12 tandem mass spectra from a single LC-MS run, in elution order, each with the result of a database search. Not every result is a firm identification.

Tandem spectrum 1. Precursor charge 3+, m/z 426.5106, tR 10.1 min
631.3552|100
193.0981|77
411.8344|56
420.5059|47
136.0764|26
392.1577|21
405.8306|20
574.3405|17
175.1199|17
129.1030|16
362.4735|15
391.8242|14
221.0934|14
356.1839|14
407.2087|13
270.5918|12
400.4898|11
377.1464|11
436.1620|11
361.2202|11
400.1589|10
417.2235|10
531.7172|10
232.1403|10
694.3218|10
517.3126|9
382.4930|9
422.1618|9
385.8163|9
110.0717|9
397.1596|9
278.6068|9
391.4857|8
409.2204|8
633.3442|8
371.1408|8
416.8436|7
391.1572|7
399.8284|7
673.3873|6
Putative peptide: unassigned
Measured neutral mass: 1276.510 Da

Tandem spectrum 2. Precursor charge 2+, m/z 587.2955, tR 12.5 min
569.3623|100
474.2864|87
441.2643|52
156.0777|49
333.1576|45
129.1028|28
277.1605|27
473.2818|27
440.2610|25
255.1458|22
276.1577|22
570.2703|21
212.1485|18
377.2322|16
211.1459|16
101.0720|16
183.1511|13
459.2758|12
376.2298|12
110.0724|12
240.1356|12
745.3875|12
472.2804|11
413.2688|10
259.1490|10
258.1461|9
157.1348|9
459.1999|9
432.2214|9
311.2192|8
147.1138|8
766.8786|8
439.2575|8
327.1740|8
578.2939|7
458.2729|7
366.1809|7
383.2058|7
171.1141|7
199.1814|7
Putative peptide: unidentified
Measured neutral mass: 1172.576 Da

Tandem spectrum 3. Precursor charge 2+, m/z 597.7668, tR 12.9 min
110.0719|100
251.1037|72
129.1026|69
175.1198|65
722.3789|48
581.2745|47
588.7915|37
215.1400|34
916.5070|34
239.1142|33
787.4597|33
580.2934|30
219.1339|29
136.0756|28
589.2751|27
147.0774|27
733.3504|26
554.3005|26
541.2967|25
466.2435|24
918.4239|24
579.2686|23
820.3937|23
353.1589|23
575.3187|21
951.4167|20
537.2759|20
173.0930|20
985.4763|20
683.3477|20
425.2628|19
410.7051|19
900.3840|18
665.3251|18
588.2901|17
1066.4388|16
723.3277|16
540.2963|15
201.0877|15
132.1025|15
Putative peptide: no confident match
Measured neutral mass: 1193.519 Da

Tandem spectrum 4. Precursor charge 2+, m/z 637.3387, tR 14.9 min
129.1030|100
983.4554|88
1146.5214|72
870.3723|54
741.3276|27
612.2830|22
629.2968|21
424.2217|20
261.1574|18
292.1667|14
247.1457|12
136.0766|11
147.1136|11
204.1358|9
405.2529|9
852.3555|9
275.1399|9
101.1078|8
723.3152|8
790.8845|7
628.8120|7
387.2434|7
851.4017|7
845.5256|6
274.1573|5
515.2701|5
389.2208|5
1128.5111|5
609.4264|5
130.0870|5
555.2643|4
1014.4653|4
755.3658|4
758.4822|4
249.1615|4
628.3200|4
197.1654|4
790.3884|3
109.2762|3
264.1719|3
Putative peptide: not identified
Measured neutral mass: 1272.663 Da
Seems to contain ions of: KYIEEGMYGGK/2 at m/z 637.81, with y1 147.11, y2 204.14, y3 261.16, b2 292.17, b3 405.25, y4 424.22, y6 612.28, y7 741.33, b7 851.40, y8 870.37, y9 983.46, b8 1014.47, y10 1146.52

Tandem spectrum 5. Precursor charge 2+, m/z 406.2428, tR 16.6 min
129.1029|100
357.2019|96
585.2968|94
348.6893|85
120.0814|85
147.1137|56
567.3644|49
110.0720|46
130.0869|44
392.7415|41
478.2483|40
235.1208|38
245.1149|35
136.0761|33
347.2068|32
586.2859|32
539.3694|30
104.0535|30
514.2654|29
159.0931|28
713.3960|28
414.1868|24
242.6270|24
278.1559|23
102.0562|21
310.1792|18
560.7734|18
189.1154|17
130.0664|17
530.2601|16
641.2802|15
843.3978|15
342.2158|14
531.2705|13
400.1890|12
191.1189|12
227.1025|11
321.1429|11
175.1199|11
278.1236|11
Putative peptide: no peptide assigned
Measured neutral mass: 810.471 Da

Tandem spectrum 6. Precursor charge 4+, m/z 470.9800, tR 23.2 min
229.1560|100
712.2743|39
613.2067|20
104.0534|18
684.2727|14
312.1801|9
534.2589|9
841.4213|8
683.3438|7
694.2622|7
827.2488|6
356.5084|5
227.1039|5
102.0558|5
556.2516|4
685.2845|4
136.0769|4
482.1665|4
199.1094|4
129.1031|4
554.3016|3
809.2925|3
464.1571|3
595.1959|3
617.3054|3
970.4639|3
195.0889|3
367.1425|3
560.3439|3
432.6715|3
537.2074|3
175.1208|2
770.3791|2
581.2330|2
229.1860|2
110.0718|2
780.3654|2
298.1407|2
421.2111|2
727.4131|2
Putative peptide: K[Acetyl]YYVEMSPATLEDHR
Conf.: 70%
Measured neutral mass: 1879.891 Da
Explained peaks:
| m/z | ion |
|---|---|
| 102.06 | imm. E |
| 104.05 | imm. M |
| 110.07 | imm. H |
| 136.08 | imm. Y |
| 175.12 | y1 |
| 312.18 | y2 |
| 421.21 | y7++ |
| 556.25 | y4 |
| 770.38 | y6 |
| 841.42 | y7 |

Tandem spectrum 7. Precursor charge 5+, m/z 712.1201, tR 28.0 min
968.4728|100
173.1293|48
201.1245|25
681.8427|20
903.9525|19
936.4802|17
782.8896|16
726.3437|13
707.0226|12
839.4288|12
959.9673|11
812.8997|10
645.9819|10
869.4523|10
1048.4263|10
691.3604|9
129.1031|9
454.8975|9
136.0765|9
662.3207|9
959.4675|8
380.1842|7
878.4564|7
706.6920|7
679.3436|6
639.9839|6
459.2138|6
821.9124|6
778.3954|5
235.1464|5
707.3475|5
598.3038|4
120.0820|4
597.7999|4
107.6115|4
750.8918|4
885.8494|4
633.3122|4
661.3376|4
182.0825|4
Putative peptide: no peptide assigned
Measured neutral mass: 3555.564 Da

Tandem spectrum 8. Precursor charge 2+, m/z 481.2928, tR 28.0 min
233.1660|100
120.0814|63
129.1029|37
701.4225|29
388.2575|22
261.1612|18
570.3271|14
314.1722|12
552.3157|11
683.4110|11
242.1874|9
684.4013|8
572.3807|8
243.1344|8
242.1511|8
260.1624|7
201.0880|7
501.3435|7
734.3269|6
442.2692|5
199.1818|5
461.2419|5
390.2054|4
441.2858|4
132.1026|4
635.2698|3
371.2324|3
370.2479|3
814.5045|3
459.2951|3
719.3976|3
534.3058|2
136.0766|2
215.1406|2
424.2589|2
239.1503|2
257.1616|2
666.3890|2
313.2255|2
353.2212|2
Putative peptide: no peptide assigned
Measured neutral mass: 960.571 Da

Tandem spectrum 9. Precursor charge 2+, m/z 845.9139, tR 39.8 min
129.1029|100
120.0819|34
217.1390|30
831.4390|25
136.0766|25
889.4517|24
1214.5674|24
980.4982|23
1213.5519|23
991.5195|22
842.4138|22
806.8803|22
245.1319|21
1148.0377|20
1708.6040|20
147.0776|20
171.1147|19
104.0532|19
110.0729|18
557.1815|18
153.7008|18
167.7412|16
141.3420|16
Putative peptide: none found
Measured neutral mass: 1689.813 Da

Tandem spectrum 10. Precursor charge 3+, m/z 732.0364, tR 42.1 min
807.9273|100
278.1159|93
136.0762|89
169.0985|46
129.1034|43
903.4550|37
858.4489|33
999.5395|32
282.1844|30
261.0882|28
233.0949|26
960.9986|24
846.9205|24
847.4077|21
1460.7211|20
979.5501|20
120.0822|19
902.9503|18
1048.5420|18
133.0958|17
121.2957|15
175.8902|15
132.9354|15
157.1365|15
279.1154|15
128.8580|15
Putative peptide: unknown
Measured neutral mass: 2193.087 Da

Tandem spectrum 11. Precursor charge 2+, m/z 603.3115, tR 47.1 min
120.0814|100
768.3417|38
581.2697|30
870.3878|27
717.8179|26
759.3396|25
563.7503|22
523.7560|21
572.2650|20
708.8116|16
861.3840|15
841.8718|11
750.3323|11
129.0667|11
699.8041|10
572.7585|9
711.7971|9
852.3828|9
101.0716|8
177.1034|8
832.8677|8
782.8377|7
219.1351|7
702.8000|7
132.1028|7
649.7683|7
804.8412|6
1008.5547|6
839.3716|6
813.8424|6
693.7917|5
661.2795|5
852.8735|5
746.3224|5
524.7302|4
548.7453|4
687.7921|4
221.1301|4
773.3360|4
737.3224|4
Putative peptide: unidentified
Measured neutral mass: 1204.608 Da

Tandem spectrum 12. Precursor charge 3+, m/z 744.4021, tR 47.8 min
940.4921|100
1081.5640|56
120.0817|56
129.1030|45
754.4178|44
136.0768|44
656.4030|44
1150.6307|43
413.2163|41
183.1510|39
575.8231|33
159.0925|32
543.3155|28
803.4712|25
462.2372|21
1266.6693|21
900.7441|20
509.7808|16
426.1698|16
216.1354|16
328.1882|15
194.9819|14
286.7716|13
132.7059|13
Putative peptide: SKLDVIFYDPIWDLIHEK
Conf.: 90%
Backbone bonds with an ion: 8 of 17
Protein: 4Fe-4S dicluster domain-containing protein (SAMN02745219_00970, A0A1M6DMA9)
Residues: 212-229
Measured neutral mass: 2230.184 Da
Explained peaks:
| m/z | ion |
|---|---|
| 120.08 | imm. F |
| 129.10 | y1-H2O |
| 136.08 | imm. Y |
| 159.09 | imm. W |
| 216.14 | b2 |
| 328.19 | internal-LDV |
| 413.22 | y3 |
| 426.17 | internal-FYD |
| 462.24 | y7-NH3++ |
| 543.32 | b5 |
| 575.82 | y9++ |
| 656.40 | b6 |
| 754.42 | y6 |
| 803.47 | b7 |
| 940.49 | y7 |
| 1081.56 | b9 |
| 1150.63 | y9 |

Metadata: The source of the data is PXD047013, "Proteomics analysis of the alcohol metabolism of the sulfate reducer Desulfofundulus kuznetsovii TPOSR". Sample origin: Desulfofundulus sp. TPOSR. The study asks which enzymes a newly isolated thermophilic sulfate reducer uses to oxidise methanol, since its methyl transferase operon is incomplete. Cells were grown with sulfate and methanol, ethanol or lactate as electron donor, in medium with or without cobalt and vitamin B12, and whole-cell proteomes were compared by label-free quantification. Experimental condition: strain: TPOSR (DSM 110707); genome: GCF_011393055.1; material: cells; treatment: methanol (20 mM) as electron donor; time: mid-exponential phase. Protease: trypsin. The spectra come from Orbitrap Exploris 480, and fragmentation was by HCD.